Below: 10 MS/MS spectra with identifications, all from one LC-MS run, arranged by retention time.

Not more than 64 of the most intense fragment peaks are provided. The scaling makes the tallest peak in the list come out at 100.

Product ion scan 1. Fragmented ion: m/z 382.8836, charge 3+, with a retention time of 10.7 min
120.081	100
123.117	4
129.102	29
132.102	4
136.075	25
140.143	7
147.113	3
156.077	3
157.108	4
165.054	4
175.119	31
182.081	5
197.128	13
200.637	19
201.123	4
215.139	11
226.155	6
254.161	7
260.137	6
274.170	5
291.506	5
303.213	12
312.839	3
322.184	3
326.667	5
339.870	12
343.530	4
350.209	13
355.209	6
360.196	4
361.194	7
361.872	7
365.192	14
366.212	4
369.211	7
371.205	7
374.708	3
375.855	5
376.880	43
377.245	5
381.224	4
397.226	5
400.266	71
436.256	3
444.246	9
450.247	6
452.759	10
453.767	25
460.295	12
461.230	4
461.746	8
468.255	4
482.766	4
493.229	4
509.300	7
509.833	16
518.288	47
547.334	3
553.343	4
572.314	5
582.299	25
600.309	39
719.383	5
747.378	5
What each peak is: 175.119 = y1 +R, 303.213 = y2 +K, 400.266 = y3 +P, 200.637 = y3^2, 547.334 = y4 +F, 274.170 = y4^2, 374.708 = y6^2 +SN, 452.759 = y7^2 +R, 509.300 = y8^2 +I, 339.870 = y8^3, 600.309 = b5, 747.378 = b6 +F, 157.108 = y1-18, 444.246 = y7-17^2, 381.224 = b3-18, 468.255 = b4-18, 582.299 = b5-18, 215.139 = a2, 572.314 = a5, 719.383 = a6, 376.880 = parent-18^3, 226.155 = internal PK, 120.081 = Imm-F
Putative peptide: EIRSNFPKR - 99%

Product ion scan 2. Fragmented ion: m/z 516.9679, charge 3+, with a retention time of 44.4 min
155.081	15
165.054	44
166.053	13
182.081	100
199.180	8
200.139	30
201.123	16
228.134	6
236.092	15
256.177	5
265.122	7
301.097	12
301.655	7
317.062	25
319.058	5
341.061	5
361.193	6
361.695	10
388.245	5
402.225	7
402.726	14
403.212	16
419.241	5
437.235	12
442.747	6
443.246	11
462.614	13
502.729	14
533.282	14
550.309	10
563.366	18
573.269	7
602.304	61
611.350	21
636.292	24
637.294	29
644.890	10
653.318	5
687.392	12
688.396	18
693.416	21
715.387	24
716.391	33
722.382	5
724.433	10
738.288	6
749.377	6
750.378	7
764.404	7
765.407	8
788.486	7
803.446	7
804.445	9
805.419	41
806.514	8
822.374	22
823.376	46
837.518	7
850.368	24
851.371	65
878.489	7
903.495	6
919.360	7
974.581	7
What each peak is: 611.350 = y5, 724.433 = y6 +L, 837.518 = y7 +I, 974.581 = y8 +H, 693.416 = y12^2, 462.614 = y12^3
Putative peptide: YPSKVHILPRPLE - 90%

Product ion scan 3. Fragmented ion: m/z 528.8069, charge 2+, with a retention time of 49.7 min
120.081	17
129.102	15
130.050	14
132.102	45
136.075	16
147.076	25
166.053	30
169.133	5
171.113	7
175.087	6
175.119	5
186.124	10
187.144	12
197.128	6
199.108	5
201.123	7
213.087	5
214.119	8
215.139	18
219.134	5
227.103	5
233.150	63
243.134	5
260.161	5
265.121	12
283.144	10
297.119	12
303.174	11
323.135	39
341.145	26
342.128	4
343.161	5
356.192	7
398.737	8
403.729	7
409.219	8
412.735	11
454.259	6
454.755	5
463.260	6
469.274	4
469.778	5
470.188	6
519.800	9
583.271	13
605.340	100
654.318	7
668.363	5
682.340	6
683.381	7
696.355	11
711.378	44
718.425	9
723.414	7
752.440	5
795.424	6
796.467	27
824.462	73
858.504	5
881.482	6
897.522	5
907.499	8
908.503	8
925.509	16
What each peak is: 132.102 = y1 +L, 233.150 = y2 +T, 858.504 = y8, 199.108 = b2 +TP, 711.378 = b7, 356.192 = b7^2, 824.462 = b8 +L, 412.735 = b8^2, 925.509 = b9 +T, 463.260 = b9^2, 215.139 = y2-18, 469.274 = y9-18^2, 403.729 = b8-18^2, 907.499 = b9-18, 171.113 = a2, 683.381 = a7, 796.467 = a8, 519.800 = parent-18^2, 469.778 = y9-18^2 isotope, 908.503 = b9-18 isotope
Putative peptide: TPIRDGALTL - 90%

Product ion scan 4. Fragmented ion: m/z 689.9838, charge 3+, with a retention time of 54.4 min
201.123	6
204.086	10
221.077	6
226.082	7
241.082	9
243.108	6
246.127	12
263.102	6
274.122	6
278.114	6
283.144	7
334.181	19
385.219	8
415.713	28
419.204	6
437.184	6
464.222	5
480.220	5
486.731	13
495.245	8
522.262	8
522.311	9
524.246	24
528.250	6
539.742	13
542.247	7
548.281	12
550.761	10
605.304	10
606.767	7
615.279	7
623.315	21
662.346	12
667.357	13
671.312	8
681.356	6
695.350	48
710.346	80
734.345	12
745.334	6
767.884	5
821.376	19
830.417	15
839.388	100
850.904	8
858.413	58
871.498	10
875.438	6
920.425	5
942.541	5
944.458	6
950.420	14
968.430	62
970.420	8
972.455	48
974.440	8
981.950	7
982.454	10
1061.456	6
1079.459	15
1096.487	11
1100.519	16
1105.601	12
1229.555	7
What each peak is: 221.077 = y2 +DS, 524.246 = y4 +RF, 623.315 = y5 +V, 710.346 = y6 +S, 839.388 = y7 +E, 968.430 = y8 +E, 1096.487 = y9 +Q, 920.425 = y14^2, 385.219 = b3 +LDR, 548.281 = b4 +Y, 695.350 = b5 +F, 858.413 = b6 +Y, 972.455 = b7 +N, 486.731 = b7^2, 1100.519 = b8 +Q, 550.761 = b8^2, 1229.555 = b9 +E, 615.279 = b9^2, 850.904 = b13^2, 981.950 = b15^2 +FD, 605.304 = y5-18, 821.376 = y7-18, 950.420 = y8-18, 1079.459 = y9-17, 539.742 = y9-18^2, 542.247 = b8-17^2, 606.767 = b9-17^2, 201.123 = a2, 667.357 = a5, 830.417 = a6, 944.458 = a7, 243.108 = internal NQ, 263.102 = internal FD, 278.114 = internal YN, 419.204 = internal RFD, 982.454 = b15^2 isotope
Putative peptide: LDRYFYNQEESVRFDS - 99%

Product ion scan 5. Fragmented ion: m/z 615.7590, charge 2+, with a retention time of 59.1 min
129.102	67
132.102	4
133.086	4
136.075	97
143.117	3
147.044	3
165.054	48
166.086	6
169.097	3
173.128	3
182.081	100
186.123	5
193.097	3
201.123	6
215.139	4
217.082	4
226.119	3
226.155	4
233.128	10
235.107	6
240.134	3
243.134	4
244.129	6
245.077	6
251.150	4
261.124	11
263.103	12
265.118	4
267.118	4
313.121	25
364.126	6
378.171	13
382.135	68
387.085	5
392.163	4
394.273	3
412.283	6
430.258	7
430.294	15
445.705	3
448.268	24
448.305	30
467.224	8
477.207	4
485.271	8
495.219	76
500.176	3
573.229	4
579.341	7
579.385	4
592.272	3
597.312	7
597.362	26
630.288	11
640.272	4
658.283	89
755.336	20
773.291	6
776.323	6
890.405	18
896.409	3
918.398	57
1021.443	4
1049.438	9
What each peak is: 182.081 = y1 +Y, 313.121 = y2 +M, 245.077 = b2 +DE, 382.135 = b3 +H, 495.219 = b4 +I, 658.283 = b5 +Y, 755.336 = b6 +P, 378.171 = b6^2, 918.398 = b7 +Y, 1049.438 = b8 +M, 364.126 = b3-18, 477.207 = b4-18, 640.272 = b5-18, 217.082 = a2, 467.224 = a4, 630.288 = a5, 890.405 = a7, 1021.443 = a8, 233.128 = internal YP-28, 251.150 = internal HI, 261.124 = internal YP, 392.163 = internal PYM, 136.075 = Imm-Y
Putative peptide: DEHIYPYMY - 99%

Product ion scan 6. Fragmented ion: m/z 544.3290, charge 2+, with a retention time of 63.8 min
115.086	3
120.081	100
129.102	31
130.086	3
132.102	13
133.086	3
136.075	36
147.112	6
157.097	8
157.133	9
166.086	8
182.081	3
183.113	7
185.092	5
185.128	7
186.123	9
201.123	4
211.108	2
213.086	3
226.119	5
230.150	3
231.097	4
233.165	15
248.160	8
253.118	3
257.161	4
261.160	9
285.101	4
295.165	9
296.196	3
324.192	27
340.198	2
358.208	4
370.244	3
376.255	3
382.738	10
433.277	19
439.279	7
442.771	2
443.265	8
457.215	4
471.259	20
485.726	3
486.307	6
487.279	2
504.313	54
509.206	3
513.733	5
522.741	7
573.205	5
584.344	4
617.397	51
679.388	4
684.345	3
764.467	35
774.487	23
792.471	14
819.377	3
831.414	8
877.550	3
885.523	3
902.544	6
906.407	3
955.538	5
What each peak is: 147.112 = y1 +K, 248.160 = y2 +T, 376.255 = y3 +K, 433.277 = y4 +G, 504.313 = y5 +A, 617.397 = y6 +L, 764.467 = y7 +F, 382.738 = y7^2, 877.550 = y8 +L, 439.279 = y8^2, 211.108 = b2 +(-17.03)-QV, 324.192 = b3 +L, 471.259 = b4 +F, 584.344 = b5 +L, 129.102 = y1-18, 130.086 = y1-17, 230.150 = y2-18, 486.307 = y5-18, 183.113 = a2, 296.196 = a3, 443.265 = a4, 157.133 = internal LA-28, 185.128 = internal LA, 186.123 = internal GK, 233.165 = internal LF-28, 257.161 = internal AGK, 261.160 = internal LF, 358.208 = internal AGKT, 370.244 = internal LAGK, 120.081 = Imm-F
Putative peptide: (-17.03)-QVLFLAGKTK - 99%
Probable co-eluting peptide: SPQPRLIYL [z=2] - 132.102 = y1, 185.092 = b2, 295.165 = y2, 679.388 = b6, 774.487 = y6, 792.471 = b7, 902.544 = y7, 955.538 = b8

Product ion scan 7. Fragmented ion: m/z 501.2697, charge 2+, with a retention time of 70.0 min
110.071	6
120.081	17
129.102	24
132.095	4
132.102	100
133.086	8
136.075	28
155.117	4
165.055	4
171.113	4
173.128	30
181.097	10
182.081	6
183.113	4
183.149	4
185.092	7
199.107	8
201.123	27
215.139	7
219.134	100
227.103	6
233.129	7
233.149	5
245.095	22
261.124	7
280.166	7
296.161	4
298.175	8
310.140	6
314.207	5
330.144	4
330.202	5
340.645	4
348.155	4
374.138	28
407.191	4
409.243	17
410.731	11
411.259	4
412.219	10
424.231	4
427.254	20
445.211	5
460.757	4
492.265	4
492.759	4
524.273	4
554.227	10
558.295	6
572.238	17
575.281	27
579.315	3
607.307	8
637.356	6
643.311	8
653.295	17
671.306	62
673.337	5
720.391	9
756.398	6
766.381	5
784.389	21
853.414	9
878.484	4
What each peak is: 132.102 = y1 +L, 233.149 = y2 +T, 330.202 = y3 +P, 427.254 = y4 +P, 261.124 = b2 +YP, 348.155 = b3 +S, 575.281 = b5 +IN, 215.139 = y2-18, 409.243 = y4-18, 524.273 = y5-17, 637.356 = y6-17, 330.144 = b3-18, 853.414 = b8-17, 233.129 = a2, 492.265 = parent-18^2, 492.759 = parent-17^2, 280.166 = internal PSI-18, 296.161 = internal PPT, 298.175 = internal PSI, 412.219 = internal PSIN, 136.075 = Imm-Y
Putative peptide: YPSINPPTL - 90%

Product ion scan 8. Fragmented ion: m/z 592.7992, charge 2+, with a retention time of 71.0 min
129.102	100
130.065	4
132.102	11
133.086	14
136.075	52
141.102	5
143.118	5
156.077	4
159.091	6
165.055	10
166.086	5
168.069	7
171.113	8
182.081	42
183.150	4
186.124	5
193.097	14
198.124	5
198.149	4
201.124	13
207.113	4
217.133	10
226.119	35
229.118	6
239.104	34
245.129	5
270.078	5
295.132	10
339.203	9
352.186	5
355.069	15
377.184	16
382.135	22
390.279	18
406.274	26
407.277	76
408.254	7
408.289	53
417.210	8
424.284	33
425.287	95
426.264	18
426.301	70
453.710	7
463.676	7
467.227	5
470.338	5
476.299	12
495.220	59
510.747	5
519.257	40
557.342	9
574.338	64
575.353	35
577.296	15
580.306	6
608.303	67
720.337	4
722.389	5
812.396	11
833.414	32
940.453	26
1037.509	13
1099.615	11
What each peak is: 182.081 = y1 +Y, 239.104 = y2 +G, 352.186 = y3 +L, 577.296 = y5 +PQ, 382.135 = b3 +DEH, 495.220 = b4 +L, 608.303 = b5 +I, 833.414 = b7 +PQ, 417.210 = b7^2, 467.227 = a4, 580.306 = a5, 339.203 = internal IPQ, 136.075 = Imm-Y
Putative peptide: DEHLIPQLGY - 99%

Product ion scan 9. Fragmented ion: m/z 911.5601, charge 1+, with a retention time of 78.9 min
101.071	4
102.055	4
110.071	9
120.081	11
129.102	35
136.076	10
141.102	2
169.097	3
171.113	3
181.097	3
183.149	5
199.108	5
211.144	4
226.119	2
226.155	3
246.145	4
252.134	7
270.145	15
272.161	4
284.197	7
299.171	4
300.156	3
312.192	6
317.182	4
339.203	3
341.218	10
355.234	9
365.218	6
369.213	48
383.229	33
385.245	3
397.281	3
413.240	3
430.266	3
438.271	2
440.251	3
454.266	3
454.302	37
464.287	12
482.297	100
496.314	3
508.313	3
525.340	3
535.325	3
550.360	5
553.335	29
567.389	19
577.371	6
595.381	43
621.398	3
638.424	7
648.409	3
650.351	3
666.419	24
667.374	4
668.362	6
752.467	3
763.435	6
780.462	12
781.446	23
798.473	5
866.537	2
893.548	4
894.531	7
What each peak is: 246.145 = y2 +NL, 317.182 = y3 +A, 430.266 = y4 +I, 798.473 = y8, 211.144 = b2 +LP, 312.192 = b3 +T, 383.229 = b4 +A, 482.297 = b5 +V, 595.381 = b6 +I, 666.419 = b7 +A, 780.462 = b8 +N, 299.171 = y3-18, 413.240 = y4-17, 781.446 = y8-17, 365.218 = b4-18, 464.287 = b5-18, 577.371 = b6-18, 648.409 = b7-18, 763.435 = b8-17, 183.149 = a2, 284.197 = a3, 355.234 = a4, 454.302 = a5, 567.389 = a6, 638.424 = a7, 752.467 = a8, 893.548 = parent-18, 894.531 = parent-17, 171.113 = internal AV, 181.097 = internal PT-18, 199.108 = internal PT, 252.134 = internal PTA-18, 270.145 = internal PTA, 272.161 = internal TAV, 369.213 = internal PTAV, 385.245 = internal TAVI, 553.335 = internal PTAVIA
Putative peptide: LPTAVIANL - 99%

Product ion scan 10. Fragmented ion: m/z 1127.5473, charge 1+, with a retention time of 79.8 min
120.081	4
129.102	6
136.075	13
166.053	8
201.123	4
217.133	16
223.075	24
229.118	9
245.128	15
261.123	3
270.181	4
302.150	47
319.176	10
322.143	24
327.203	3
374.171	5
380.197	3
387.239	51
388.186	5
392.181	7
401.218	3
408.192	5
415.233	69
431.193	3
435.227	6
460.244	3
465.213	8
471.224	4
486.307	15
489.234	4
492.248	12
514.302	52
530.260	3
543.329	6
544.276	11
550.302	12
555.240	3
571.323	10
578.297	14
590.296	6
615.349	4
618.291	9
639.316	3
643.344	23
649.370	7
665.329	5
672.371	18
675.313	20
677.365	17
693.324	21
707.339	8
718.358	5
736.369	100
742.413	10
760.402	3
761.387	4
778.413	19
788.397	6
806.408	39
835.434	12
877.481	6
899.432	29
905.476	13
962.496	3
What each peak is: 166.053 = y1 +M(+15.99), 223.075 = y2 +G, 322.143 = y3 +V, 435.227 = y4 +I, 492.248 = y5 +G, 639.316 = y6 +F, 736.369 = y7 +P, 899.432 = y8 +Y, 229.118 = b2 +EV, 392.181 = b3 +Y, 489.234 = b4 +P, 693.324 = b6 +FG, 806.408 = b7 +I, 905.476 = b8 +V, 962.496 = b9 +G, 672.371 = y7-64, 835.434 = y8-64, 618.291 = b5-18, 675.313 = b6-18, 788.397 = b7-18, 201.123 = a2, 665.329 = a6, 778.413 = a7, 877.481 = a8, 217.133 = internal PF-28, 245.128 = internal PF, 261.123 = internal YP, 270.181 = internal GIV, 302.150 = internal PFG, 327.203 = internal GIVG, 408.192 = internal YPF, 415.233 = internal PFGI, 465.213 = internal YPFG, 514.302 = internal PFGIV, 571.323 = internal PFGIVG, 120.081 = Imm-F, 136.075 = Imm-Y
Putative peptide: EVYPFGIVGM(+15.99) - 99%

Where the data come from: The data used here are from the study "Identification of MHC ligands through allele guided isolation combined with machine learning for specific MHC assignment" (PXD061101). Sample: Homo sapiens. Experimental condition: strain: LP-1; material: cell line MHC class I immunopeptides; extract: sequential acetonitrile elution (mix). Protease: none. Peptides were fragmented with HCD and the spectra were recorded on Q Exactive.